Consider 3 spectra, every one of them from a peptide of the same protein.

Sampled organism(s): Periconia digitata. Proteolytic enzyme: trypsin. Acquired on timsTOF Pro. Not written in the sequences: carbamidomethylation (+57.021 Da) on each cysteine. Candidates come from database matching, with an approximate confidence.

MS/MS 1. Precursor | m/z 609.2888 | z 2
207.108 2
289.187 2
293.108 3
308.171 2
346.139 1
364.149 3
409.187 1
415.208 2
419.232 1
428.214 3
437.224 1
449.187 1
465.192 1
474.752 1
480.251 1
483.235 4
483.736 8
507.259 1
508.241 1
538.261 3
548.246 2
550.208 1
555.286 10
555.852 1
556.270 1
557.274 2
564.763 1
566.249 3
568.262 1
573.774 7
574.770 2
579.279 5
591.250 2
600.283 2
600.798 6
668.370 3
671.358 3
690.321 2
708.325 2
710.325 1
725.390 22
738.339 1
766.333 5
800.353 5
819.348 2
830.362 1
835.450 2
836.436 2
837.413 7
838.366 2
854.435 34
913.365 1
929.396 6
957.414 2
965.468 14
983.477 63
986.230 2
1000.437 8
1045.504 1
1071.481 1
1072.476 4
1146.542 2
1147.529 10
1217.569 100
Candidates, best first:
- AYEEGLHEAAK: very high
Assigned peaks:
289.187 → y(3)
555.286 → y(5)
668.370 → y(6)
725.390 → y(7)
854.435 → y(8)
983.477 → y(9)
1146.542 → y(10)
573.774 → y(10)++
364.149 → b(3)
550.208 → b(5)
800.353 → b(7)
929.396 → b(8)
1000.437 → b(9)
1071.481 → b(10)
538.261 → y(5)-NH3
837.413 → y(8)-NH3
965.468 → y(9)-H2O
483.235 → y(9)-H2O++
564.763 → y(10)-H2O++
346.139 → b(3)-H2O
600.283 → precursor-H2O++
1217.569 → precursor
308.171 → int. GLH

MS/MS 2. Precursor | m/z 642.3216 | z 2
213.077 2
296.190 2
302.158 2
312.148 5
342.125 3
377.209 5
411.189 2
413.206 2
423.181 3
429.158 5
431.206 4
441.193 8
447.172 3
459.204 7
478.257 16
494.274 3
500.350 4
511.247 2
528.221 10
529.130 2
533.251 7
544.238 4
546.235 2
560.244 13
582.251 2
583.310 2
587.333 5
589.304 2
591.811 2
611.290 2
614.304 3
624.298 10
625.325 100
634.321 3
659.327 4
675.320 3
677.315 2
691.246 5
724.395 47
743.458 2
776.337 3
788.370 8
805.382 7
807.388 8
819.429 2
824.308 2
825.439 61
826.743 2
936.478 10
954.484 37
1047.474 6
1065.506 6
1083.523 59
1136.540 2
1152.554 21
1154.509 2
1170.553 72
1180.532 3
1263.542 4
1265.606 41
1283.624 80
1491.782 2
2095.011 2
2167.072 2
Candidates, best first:
- ISEETVFTTTR: very high
Assigned peaks:
377.209 → y(3)
478.257 → y(4)
625.325 → y(5)
724.395 → y(6)
825.439 → y(7)
954.484 → y(8)
1083.523 → y(9)
1170.553 → y(10)
459.204 → b(4)
936.478 → y(8)-H2O
1065.506 → y(9)-H2O
441.193 → b(4)-H2O
788.370 → b(7)-H2O

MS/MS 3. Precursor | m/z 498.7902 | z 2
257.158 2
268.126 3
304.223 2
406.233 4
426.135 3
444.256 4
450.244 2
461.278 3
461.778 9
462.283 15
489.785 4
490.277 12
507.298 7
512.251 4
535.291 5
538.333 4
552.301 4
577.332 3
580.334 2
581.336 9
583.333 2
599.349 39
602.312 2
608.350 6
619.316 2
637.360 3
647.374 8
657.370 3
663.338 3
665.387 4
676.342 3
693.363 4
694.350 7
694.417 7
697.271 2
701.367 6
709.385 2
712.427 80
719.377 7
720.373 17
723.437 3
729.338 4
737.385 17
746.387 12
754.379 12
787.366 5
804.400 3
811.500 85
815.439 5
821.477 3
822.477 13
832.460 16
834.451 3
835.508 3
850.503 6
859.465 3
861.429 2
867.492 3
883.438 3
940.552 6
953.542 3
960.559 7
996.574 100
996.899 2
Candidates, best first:
- GQVLHTTIK: very high
Assigned peaks:
462.283 → y(4)
599.349 → y(5)
712.427 → y(6)
811.500 → y(7)
535.291 → b(5)
737.385 → b(7)
581.336 → y(5)-H2O
694.417 → y(6)-H2O
461.278 → y(8)-H2O++
461.778 → y(8)-NH3++
268.126 → b(3)-NH3
619.316 → b(6)-NH3
719.377 → b(7)-H2O
720.373 → b(7)-NH3
832.460 → b(8)-H2O
257.158 → a(3)
507.298 → a(5)
489.785 → precursor-H2O++
490.277 → precursor-NH3++
996.574 → precursor

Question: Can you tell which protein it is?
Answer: Clathrin heavy chain (PDIGIT_LOCUS14676, A0A9W4XRF2).